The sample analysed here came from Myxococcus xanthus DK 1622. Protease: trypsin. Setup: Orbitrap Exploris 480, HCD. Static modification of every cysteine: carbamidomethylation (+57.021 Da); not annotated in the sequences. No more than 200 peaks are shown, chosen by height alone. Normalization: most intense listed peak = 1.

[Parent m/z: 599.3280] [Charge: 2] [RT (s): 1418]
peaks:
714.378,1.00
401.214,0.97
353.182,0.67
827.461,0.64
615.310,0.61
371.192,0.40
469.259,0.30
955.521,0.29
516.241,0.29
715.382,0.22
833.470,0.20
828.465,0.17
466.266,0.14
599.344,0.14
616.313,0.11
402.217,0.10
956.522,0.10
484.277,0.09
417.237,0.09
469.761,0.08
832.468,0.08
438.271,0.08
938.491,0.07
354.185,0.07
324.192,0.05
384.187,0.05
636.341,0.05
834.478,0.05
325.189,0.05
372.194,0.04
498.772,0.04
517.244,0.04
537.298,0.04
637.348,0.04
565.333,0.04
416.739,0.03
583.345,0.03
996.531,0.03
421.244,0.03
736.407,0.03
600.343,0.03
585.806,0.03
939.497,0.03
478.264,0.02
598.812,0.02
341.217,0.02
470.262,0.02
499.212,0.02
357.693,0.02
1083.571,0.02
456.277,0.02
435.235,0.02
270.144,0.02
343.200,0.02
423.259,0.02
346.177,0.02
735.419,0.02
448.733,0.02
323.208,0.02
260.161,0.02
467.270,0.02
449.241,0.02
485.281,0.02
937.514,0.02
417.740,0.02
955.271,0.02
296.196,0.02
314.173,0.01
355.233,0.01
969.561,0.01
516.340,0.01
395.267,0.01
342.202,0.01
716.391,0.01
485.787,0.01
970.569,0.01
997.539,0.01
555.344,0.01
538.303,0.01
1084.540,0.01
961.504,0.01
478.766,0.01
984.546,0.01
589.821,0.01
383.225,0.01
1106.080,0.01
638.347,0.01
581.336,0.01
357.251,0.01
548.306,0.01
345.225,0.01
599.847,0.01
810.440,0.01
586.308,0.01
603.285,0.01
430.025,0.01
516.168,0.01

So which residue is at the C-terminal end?
R (arginine).

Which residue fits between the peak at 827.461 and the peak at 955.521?
It works out to 128.060, which fits glutamine (Q) (residue mass 128.059).

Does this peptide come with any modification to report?
Nope.

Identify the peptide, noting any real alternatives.
EIQIVVDPER 0.99

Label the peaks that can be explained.
y6 714.378, y3 401.214, b3-18 353.182, y7 827.461, y5 615.310, b3 371.192, y8-18(2+) 469.259, y8 955.521, y4 516.241, y6 iso1 715.382, y7 iso1 828.465, b4-18 466.266, y5 iso1 616.313, y3 iso1 402.217, y8 iso1 956.522, b4 484.277, y8-18(2+) iso1 469.761, y8-17 938.491, b3-18 iso1 354.185, y3-17 384.187, b3 iso1 372.194, y4 iso1 517.244, b5-18 565.333, b5 583.345, y8-17 iso1 939.497, y8(2+) 478.264, internal QIV 341.217, y8-18(2+) iso2 470.262, y4-17 499.212, y6(2+) 357.693, a3 343.200, b4-18 iso1 467.270, b4 iso1 485.281, y8-18 937.514, internal VVD 314.173, internal IQI 355.233, y6 iso2 716.391, y8(2+) iso1 478.766, y7-17 810.440

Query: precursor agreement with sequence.
With a calculated m/z of 599.3273, the error comes to +1.1 ppm.

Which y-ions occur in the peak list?
y3, y4, y5, y6, y7 and y8.